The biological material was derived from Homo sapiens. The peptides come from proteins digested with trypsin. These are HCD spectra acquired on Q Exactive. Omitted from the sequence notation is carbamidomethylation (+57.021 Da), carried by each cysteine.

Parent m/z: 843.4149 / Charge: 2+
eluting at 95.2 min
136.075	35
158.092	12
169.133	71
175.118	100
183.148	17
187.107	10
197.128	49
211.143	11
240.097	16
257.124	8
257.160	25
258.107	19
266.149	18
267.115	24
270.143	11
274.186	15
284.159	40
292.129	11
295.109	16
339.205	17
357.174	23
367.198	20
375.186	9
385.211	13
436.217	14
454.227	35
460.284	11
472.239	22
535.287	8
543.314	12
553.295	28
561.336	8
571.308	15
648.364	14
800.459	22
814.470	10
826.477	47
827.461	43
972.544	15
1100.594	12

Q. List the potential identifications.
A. MYYQQQPVSTSVVR
Reliability: 0.99
Runners-up: n/a

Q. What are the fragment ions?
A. 175.118 is y1 | 274.186 is y2 | 460.284 is y4 | 561.336 is y5 | 648.364 is y6 | 972.544 is y9 | 1100.594 is y10 | 295.109 is b2 | 158.092 is y1-17 | 257.160 is y2-17 | 826.477 is y8-18 | 827.461 is y8-17 | 267.115 is a2 | 169.133 is int PV-28 | 187.107 is int VS | 197.128 is int PV | 257.124 is int QQ | 266.149 is int PVS-18 | 284.159 is int PVS | 292.129 is int YQ | 375.186 is int VSTS | 472.239 is int PVSTS | 571.308 is int PVSTSV | 136.075 is Imm-Y

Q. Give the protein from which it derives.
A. AT-rich interactive domain-containing protein 2 (ARID2, Q68CP9), residues 610 to 623.

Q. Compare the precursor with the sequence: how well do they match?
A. The calculated m/z is 843.4194, so the error is -5.4 ppm.

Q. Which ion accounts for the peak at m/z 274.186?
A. The peak at m/z 274.186 is y2: the last 2 residues (VR), charge 1+.

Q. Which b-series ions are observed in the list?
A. b2.